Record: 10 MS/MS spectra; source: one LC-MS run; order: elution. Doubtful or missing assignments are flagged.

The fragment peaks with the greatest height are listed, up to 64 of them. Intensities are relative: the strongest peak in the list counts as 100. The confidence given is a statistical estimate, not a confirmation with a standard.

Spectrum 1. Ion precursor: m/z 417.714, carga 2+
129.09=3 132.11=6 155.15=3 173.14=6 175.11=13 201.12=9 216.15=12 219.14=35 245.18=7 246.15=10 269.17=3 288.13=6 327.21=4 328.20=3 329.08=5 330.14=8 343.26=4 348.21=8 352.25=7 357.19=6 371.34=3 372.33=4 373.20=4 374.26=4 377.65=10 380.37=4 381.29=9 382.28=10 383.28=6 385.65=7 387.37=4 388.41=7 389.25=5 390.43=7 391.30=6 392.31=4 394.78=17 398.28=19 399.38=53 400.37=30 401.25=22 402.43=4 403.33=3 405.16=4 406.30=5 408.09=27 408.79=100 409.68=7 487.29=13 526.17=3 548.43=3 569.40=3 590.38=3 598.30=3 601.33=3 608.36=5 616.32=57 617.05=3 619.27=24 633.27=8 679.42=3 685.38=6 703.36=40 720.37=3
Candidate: unassigned

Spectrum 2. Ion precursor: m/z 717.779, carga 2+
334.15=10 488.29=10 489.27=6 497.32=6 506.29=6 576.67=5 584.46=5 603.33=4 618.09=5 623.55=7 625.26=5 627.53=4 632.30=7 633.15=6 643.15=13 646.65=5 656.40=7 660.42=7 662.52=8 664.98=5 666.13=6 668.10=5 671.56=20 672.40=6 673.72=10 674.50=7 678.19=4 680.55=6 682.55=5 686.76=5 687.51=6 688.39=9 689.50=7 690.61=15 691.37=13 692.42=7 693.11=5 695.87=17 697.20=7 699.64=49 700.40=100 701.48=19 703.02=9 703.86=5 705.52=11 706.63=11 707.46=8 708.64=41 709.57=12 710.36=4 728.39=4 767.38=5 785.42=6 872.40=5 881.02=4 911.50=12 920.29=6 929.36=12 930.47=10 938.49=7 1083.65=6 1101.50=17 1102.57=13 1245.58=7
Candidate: no peptide assigned

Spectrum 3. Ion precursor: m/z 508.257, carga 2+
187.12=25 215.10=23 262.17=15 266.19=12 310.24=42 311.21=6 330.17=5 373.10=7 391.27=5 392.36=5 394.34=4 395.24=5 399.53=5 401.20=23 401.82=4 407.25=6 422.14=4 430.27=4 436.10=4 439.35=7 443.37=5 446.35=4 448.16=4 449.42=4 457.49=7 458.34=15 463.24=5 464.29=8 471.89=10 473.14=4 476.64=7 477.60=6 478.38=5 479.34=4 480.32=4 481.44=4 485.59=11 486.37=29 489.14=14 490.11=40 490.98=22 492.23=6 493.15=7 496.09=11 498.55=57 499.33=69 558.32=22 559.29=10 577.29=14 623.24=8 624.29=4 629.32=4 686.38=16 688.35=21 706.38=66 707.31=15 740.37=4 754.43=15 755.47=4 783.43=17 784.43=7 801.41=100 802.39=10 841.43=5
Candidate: VPIVDDDSR
Match confidence: weak
Labelled peaks:
ion	m/z
y2	262.17
b3	310.24
b4-H2O	391.27
y4	492.23
prec-H2O²⁺	499.33
y6-H2O	688.35
y6	706.38
y6 iso1	707.31
b7	754.43
b7 iso1	755.47
b8	841.43

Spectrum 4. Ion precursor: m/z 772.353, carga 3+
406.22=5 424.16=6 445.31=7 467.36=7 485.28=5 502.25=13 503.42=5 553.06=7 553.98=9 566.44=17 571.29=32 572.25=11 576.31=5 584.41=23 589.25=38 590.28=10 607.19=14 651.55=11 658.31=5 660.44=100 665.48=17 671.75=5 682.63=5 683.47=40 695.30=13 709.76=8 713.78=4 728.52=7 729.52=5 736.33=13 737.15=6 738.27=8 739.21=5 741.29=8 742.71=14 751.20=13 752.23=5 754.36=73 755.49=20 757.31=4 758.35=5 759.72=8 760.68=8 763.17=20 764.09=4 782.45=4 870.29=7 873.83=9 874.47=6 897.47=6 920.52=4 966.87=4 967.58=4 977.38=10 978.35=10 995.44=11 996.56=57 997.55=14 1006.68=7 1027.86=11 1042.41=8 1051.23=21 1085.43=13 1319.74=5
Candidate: DVPAGETVAGVPARPM(ox)SGDETDGA
Match confidence: very strong
Mods: oxidation on M16; Cleavages seen: 12 of 23; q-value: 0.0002
Labelled peaks:
ion	m/z
y11²⁺	576.31
y6-H2O	589.25
y6-H2O iso1	590.28
y6	607.19
y13²⁺	660.44
y14²⁺ or b15²⁺	709.76
y15²⁺	738.27
a8	741.29
y8	751.20
y8 iso1	752.23
y18²⁺	873.83
b10	897.47
y20²⁺	966.87
y10-H2O or b20²⁺	977.38
b11-H2O or y10-NH3	978.35
y10	995.44
b11	996.56
b11 iso1	997.55
b21²⁺	1027.86
y22²⁺	1051.23
b22²⁺	1085.43
y13	1319.74

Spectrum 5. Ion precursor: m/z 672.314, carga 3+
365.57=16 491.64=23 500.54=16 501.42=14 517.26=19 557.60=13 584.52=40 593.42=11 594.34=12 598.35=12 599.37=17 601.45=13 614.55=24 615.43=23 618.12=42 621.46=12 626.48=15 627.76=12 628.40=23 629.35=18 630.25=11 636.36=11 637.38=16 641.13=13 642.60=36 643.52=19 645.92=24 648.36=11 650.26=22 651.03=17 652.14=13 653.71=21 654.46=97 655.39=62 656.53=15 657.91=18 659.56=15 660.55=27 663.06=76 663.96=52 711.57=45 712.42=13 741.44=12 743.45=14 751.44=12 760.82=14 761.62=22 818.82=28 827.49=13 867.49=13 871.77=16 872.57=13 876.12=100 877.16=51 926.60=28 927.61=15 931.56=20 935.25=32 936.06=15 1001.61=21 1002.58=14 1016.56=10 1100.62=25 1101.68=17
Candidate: YTDDVHGLDQSIHQMQK
Match confidence: very strong
Mods: none; Cleavages seen: 9 of 16; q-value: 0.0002
Labelled peaks:
ion	m/z
y8²⁺	500.54
y4-NH3	517.26
y15³⁺	584.52
b5	594.34
y10²⁺	614.55
y16³⁺	618.12
y11²⁺	642.60
y12²⁺	711.57
b13²⁺	741.44
y13²⁺	760.82
y15²⁺	876.12
b16²⁺	935.25
b9	1016.56

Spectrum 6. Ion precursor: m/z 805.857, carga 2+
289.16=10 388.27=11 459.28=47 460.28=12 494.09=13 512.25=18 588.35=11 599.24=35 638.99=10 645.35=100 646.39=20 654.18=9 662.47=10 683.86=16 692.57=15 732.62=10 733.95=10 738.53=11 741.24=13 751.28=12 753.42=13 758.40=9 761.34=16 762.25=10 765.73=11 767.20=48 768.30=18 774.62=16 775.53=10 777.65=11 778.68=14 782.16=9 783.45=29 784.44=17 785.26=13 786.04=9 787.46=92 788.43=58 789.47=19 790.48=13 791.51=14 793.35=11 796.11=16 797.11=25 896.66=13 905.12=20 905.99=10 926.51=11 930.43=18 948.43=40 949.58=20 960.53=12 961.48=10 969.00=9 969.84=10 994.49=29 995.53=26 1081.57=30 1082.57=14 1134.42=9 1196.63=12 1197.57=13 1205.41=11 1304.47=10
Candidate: EPTSDSWYGEAVNR
Match confidence: very strong
Mods: none; Cleavages seen: 8 of 13; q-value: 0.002
Labelled peaks:
ion	m/z
y2	289.16
y3	388.27
y4	459.28
y4 iso1	460.28
b5-H2O	512.25
y5	588.35
b6-H2O or y10²⁺	599.24
y6	645.35
y6 iso1	646.39
prec-H2O²⁺	797.11
b8-H2O	948.43
b8-H2O iso1	949.58
y8	994.49
y9	1081.57
y9 iso1	1082.57
b10-H2O	1134.42
y10	1196.63
b11-H2O	1205.41
b12-H2O	1304.47

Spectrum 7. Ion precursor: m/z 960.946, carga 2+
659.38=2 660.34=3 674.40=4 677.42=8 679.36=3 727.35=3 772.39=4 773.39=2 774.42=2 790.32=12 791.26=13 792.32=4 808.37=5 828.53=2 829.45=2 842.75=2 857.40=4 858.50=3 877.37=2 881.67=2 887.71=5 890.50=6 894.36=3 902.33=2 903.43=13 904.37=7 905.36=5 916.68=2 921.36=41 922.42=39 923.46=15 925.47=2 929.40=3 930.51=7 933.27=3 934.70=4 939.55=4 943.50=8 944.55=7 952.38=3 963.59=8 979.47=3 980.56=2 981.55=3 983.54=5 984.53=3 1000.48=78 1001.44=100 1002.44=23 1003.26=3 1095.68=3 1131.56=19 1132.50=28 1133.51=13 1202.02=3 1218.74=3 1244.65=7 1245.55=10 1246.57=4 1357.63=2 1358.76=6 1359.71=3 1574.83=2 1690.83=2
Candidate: AEM(ox)SEILMPNDTNNLGR
Match confidence: very strong
Mods: oxidation on M3; Cleavages seen: 8 of 16; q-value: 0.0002
Labelled peaks:
ion	m/z
b6-H2O	659.38
y6	674.40
b6	677.42
y12²⁺	679.36
b7	790.32
y8	903.43
y8 iso1	904.37
b8	921.36
y16²⁺	925.47
y9-NH3	983.54
y9-NH3 iso1	984.53
y9	1000.48
b9-NH3	1001.44
b9-NH3 iso1	1002.44
y10	1131.56
b10	1132.50
b10 iso1	1133.51
y11	1244.65
y12	1357.63

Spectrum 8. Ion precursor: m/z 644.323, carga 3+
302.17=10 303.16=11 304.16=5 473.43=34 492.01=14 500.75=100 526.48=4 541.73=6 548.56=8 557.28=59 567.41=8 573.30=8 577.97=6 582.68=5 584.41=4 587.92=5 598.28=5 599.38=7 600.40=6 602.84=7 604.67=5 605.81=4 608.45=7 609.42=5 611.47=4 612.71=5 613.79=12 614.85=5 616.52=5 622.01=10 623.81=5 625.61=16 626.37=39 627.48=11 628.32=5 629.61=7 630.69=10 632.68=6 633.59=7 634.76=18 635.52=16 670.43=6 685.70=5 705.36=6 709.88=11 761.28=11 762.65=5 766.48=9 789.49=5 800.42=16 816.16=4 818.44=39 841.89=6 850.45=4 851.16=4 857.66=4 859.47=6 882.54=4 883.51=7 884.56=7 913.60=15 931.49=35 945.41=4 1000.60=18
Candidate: TEMTELLLPNDTNNLGR
Match confidence: strong
Mods: none; Cleavages seen: 6 of 16; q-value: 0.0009
Labelled peaks:
ion	m/z
y9-H2O²⁺	492.01
y9²⁺	500.75
y10²⁺	557.28
y5	573.30
y11²⁺	613.79
y12²⁺	670.43
b6	705.36
y7	789.49
b7-H2O	800.42
b7	818.44
b8	931.49
y9	1000.60

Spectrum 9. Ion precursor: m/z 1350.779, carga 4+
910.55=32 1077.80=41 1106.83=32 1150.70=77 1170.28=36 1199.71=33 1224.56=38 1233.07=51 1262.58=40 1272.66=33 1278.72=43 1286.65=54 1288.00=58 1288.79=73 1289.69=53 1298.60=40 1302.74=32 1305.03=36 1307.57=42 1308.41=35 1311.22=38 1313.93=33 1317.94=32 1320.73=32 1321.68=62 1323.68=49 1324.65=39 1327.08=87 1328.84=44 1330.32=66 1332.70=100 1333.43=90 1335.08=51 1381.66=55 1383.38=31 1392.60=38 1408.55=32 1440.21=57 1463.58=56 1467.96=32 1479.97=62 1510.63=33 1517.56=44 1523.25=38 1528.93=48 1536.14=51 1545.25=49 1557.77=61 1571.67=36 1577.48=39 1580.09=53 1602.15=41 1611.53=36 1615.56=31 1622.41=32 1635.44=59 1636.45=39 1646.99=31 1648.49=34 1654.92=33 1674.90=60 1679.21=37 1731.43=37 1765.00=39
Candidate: unknown

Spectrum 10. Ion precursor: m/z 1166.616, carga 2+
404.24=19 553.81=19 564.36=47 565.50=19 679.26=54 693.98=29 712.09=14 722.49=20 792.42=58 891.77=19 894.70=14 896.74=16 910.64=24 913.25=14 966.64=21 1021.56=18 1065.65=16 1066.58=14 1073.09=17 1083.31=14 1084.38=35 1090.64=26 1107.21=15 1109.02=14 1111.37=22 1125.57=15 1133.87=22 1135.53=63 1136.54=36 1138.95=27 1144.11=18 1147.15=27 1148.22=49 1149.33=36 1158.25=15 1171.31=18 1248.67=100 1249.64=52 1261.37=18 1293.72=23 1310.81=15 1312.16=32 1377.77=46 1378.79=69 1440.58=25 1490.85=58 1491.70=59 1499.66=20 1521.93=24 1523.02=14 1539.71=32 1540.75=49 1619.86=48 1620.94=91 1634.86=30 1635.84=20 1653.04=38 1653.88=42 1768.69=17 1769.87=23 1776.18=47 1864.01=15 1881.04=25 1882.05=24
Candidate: unknown

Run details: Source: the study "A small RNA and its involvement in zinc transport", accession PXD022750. Source organism: Haloferax volcanii. Experimental condition: strain: H66; genotype: wild type; material: cells; extract: cytosolic fraction; medium: Hv-Ca medium with uracil; time: exponential phase (OD650 0.6-0.74). Proteins were digested with trypsin. MS/MS on LTQ Orbitrap Velos, fragmentation by CID. Fragment m/z values are accurate only to about 0.5.